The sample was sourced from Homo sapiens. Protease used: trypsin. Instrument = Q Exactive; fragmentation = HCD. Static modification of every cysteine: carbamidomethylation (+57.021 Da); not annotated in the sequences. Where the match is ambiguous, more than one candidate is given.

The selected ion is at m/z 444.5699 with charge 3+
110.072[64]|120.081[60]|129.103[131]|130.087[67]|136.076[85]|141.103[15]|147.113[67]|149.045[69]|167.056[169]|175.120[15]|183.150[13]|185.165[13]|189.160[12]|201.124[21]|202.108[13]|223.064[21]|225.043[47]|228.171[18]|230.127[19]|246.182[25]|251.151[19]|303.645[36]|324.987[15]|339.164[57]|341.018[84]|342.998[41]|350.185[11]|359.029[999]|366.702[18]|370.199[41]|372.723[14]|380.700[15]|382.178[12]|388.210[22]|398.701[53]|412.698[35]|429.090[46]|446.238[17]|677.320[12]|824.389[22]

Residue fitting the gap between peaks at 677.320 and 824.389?
Gap: 147.069 | Match: phenylalanine (F) | Residue mass: 147.068

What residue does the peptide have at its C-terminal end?
Lysine [K].

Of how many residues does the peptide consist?
Number of residues: 11.

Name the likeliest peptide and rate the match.
HLHAM(+15.99)AFYVVK
Probability correct: 0.99

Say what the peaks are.
110.072 [H immonium] | 120.081 [F immonium] | 129.103 [y1-H2O+] | 130.087 [y1-NH3+] | 136.076 [Y immonium] | 147.113 [y1+] | 228.171 [y2-H2O+] | 230.127 [b4++] | 246.182 [y2+] | 251.151 [b2+] | 303.645 [b5++] | 339.164 [b6++] | 370.199 [b3-H2O+] | 382.178 [internal AFY] | 388.210 [b3+] | 412.698 [b7++] | 677.320 [b6+] | 824.389 [b7+]

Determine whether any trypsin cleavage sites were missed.
Missed sites: 0.

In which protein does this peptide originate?
Mitochondrial assembly of ribosomal large subunit protein 1 (MALSU1, Q96EH3), residues 134 to 144.